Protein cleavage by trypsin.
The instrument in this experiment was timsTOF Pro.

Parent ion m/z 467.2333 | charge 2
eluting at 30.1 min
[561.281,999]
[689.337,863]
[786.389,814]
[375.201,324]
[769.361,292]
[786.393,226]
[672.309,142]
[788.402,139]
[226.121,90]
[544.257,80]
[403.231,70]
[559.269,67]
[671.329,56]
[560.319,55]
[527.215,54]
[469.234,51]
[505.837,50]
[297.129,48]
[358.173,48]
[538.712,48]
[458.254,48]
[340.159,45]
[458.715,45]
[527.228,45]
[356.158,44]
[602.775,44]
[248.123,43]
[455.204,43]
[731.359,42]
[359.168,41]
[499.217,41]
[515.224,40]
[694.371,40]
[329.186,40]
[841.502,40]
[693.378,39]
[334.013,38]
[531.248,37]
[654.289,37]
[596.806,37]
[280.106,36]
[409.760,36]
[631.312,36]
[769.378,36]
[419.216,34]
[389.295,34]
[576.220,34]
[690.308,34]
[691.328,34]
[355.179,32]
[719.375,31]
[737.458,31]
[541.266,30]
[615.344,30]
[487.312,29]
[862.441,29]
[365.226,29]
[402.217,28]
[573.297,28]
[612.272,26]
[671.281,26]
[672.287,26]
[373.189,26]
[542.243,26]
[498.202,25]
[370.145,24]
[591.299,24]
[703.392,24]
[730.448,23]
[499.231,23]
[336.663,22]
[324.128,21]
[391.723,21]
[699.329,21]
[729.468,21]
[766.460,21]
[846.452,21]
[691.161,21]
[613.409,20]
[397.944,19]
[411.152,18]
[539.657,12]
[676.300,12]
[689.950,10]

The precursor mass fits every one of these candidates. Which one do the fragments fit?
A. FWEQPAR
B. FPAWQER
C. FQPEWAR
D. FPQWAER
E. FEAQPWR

Select D (FPQWAER).

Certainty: 99%
Peaks accounted for: [(375.201, "y3"), (561.281, "y4"), (689.337, "y5"), (786.389, "y6"), (373.189, "b3"), (559.269, "b4"), (358.173, "y3-17"), (544.257, "y4-17"), (671.329, "y5-18"), (672.309, "y5-17"), (336.663, "y5-17(2+)"), (769.361, "y6-17"), (355.179, "b3-18"), (356.158, "b3-17"), (542.243, "b4-17"), (226.121, "int. PQ"), (515.224, "int. QWAE")]